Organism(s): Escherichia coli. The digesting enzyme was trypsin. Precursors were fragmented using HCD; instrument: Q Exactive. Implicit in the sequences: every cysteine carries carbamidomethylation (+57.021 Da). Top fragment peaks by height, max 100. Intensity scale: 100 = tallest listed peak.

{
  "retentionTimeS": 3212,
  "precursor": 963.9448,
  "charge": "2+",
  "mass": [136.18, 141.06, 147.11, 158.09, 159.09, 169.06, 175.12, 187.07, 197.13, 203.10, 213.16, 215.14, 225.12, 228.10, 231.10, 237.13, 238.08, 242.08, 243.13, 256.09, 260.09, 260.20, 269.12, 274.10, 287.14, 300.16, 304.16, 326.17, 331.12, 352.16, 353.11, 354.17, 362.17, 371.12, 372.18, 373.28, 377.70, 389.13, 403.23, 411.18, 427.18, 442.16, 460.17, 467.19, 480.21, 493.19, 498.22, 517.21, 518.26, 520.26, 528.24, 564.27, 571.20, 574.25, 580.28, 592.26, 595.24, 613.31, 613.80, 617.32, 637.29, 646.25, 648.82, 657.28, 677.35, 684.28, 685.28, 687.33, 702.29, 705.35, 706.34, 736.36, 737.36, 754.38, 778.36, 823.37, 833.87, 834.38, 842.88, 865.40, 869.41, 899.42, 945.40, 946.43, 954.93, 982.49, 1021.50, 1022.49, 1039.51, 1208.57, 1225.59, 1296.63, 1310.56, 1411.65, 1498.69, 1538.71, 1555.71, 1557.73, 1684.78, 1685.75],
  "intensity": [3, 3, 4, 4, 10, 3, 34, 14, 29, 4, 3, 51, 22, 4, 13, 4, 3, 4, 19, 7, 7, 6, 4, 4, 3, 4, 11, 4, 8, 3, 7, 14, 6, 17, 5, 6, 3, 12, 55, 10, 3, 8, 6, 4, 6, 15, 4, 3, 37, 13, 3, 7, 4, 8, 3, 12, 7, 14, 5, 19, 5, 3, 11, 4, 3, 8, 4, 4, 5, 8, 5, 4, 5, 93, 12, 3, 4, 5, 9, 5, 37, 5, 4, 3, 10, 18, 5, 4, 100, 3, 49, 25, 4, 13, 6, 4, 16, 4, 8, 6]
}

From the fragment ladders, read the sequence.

The uncharged mass of the precursor at m/z 963.9448 (2+) is 1925.875 Da.

y series from the C-terminal end, starting value H2O + H+ (19.018):
y1 175.12: +156.10 = R
y2 304.16: +129.04 = E
y3 403.23: +99.07 = V
y4 518.26: +115.03 = D
y5 617.32: +99.06 = V
y6 754.38: +137.06 = H
y7 869.41: +115.03 = D
y8 982.49: +113.08 = L/I
y9 1039.51: +57.02 = G
y10 1225.59: +186.08 = W
y11 1296.63: +71.04 = A
y12 1411.65: +115.02 = D
y13 1498.69: +87.04 = S
y14 1555.71: +57.02 = G
The gap from the last y ion to the whole peptide (MH+) is 371.17, which corresponds to unidentified residues

b ladder (N-terminus first), start = proton (1.007):
b2 243.13: +242.12 = a gap (could be E + L/I, or K + N, in either order)
b3 372.18: +129.05 = E
b 702.29: +330.11 = unidentified residues
b 945.40: +243.11 = a gap (could be D + K, or G + W, in either order)
b 1310.56: +365.16 = unidentified residues

From these steps alone: <gap 242.12>EGSDAWGLDHVDVER. Each L may be isoleucine.

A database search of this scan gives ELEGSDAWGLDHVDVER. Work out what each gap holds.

Gap 242.12 -> EL (242.127)
Its calculated mass is 1925.876 Da, and the precursor gives 1925.875.

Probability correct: 0.99
Ions assigned: y9 1039.51, y6 754.38, y3 403.23, a2 215.14, y10 1225.59, y7 869.41, y4 518.26, y1 175.12, y11 1296.63, b2-H2O 225.12, y5 617.32, b2 243.13, y8 982.49, y14 1555.71, int EG 187.07, b3-H2O 354.17, y12 1411.65, y9^2 520.26, int EGSD 389.13, y14^2 778.36, y11^2 648.82, y2 304.16, imm. W 159.09, prec-H2O^2 954.93, b4-H2O 411.18, y15^2 842.88, b7-H2O 684.28, int GSDA 331.12, int GSD 260.09, int EGS-H2O 256.09, y13 1498.69, b7 702.29, y16^2 899.42, b3 372.18, y15-H2O^2 M+1 834.38, y9-H2O 1021.50, y12^2 706.34, b12 1310.56, int GSD-H2O 242.08, y9-NH3 1022.49, int EGS 274.10, int DHVD 467.19, b5-H2O 498.22, int LEG 300.16, y1-NH3 158.09, y15-H2O^2 833.87, b9 945.40, int HV 237.13, y10-NH3 1208.57, y2-NH3 287.14, int EG-H2O 169.06, int DHV 352.16